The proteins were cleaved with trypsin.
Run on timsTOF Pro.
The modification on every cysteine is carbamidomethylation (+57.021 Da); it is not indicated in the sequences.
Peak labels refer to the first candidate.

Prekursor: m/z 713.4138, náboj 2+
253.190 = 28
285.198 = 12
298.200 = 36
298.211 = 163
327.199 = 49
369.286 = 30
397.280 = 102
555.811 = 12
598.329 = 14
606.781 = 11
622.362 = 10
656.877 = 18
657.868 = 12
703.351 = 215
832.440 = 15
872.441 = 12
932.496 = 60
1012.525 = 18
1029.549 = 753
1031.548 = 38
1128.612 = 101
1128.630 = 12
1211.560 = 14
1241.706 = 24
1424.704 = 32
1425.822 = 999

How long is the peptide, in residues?
Peptide length = 13 residues.

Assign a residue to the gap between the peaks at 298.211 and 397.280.
The interval measures 99.069 and matches valine (V), residue mass 99.068.

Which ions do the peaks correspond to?
703.351 → y6
932.496 → y8
1029.549 → y9
1128.612 → y10
1241.706 → y11
656.877 → y12^2
298.211 → b3
397.280 → b4
1012.525 → y9-NH3
555.811 → y10-H2O^2
369.286 → a4
1425.822 → precursor
327.199 → int PTK

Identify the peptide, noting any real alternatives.
IAIVPTKPMATQR, near certain, 99%

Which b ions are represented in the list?
b3 and b4.